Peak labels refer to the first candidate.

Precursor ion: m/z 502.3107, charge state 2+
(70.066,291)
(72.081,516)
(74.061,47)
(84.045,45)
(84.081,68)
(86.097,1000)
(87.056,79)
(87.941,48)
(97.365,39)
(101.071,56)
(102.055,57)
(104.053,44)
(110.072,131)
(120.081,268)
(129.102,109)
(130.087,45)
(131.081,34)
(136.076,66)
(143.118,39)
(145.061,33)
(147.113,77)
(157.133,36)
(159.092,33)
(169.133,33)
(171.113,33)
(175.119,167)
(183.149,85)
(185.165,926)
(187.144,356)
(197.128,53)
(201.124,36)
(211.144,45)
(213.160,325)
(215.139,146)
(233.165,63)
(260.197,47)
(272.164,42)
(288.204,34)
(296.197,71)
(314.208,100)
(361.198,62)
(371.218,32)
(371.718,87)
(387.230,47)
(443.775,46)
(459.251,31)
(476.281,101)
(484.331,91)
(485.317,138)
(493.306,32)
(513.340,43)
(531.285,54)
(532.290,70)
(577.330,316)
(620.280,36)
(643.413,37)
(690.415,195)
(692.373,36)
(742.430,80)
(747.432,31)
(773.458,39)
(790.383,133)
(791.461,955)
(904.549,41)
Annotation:
175.119: y1+
288.204: y2+
476.281: y4+
577.330: y5+
690.415: y6+
791.461: y7+
904.549: y8+
213.160: b2+
314.208: b3+
773.458: y7-H2O+
387.230: y7-H2O++
443.775: y8-H2O++
296.197: b3-H2O+
185.165: a2+
493.306: p-H2O++
187.144: internal IT-CO
197.128: internal IT-H2O
201.124: internal SL
215.139: internal IT
72.081: imm. V
74.061: imm. T
86.097: imm. L/I
Leading candidate: VITLTTSLR
Match confidence: 99%
Alternatives: none
Elemental formula: C44H82N12O14 | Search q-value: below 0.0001 | Neutral mass: 1002.607 Da | Order not fixed by the main ion series: T6-S7

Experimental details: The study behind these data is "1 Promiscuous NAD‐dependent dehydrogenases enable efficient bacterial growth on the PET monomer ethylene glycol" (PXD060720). Sample source (organism): Paracoccus denitrificans SD1. The sample: material: cells. Digestion protease: trypsin. Spectra were recorded on Orbitrap Exploris 480 using HCD fragmentation.